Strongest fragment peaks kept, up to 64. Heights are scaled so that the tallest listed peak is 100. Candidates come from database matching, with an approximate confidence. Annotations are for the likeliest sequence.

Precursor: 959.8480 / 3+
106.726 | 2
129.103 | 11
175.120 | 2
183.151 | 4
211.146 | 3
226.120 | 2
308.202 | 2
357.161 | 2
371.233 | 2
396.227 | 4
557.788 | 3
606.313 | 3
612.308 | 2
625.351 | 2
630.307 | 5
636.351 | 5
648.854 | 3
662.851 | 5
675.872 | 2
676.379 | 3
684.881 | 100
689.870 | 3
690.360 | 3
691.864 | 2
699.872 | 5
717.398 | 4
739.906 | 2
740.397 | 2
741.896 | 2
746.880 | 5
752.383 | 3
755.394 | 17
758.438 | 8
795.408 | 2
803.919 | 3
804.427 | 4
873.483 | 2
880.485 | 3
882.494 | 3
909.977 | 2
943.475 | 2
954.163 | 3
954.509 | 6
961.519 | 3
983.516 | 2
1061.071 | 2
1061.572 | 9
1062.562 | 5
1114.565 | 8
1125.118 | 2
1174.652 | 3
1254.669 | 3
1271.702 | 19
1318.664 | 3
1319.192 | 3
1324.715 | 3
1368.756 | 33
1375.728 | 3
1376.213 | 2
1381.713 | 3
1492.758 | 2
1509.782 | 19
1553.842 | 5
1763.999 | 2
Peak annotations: {"175.120": "y_1", "183.151": "int(PI-CO)", "211.146": "int(PI)", "226.120": "int(PQ)", "357.161": "int(PQM)", "371.233": "b_3", "396.227": "int(PIGQ)", "557.788": "b_10²⁺", "606.313": "b_11²⁺", "612.308": "b_6-H2O", "630.307": "b_6", "636.351": "y_11²⁺", "662.851": "b_12²⁺", "675.872": "y_12-H2O²⁺", "676.379": "y_12-NH3²⁺", "684.881": "y_12²⁺", "739.906": "y_13-H2O²⁺", "740.397": "b_7-H2O", "746.880": "b_14-NH3²⁺", "755.394": "b_14²⁺", "795.408": "b_15-NH3²⁺", "803.919": "b_15²⁺", "804.427": "b_15²⁺+i", "873.483": "y_7", "882.494": "y_16²⁺", "943.475": "y_8-NH3", "954.163": "precursor-NH3³⁺", "983.516": "b_9", "1061.572": "y_9", "1114.565": "b_10", "1174.652": "y_10", "1254.669": "y_11-NH3", "1271.702": "y_11", "1318.664": "y_24²⁺", "1324.715": "b_12", "1368.756": "y_12", "1381.713": "b_13", "1492.758": "b_14-NH3", "1509.782": "b_14", "1553.842": "y_14", "1763.999": "y_16"}
Top candidate: KLEGSDKPQMPIGQPPLTSDQIQTIR
Est. probability: 99%
Mods: none | Elemental formula: C124H209N35O41S | Precursor mass error: +5.4 ppm | Explained intensity: 79% | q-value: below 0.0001 | Organism: Acididesulfobacillus acetoxydans | Measured neutral mass: 2876.522 Da | Residues the ladder does not order: K1-L2, G4-D6, K7-Q9, T18-S19, D20-I25

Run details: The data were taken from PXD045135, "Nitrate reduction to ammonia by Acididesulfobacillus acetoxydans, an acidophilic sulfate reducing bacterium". Species of origin: Acididesulfobacillus acetoxydans. Proteins were cut into peptides with trypsin. Setup: Orbitrap Exploris 480, HCD.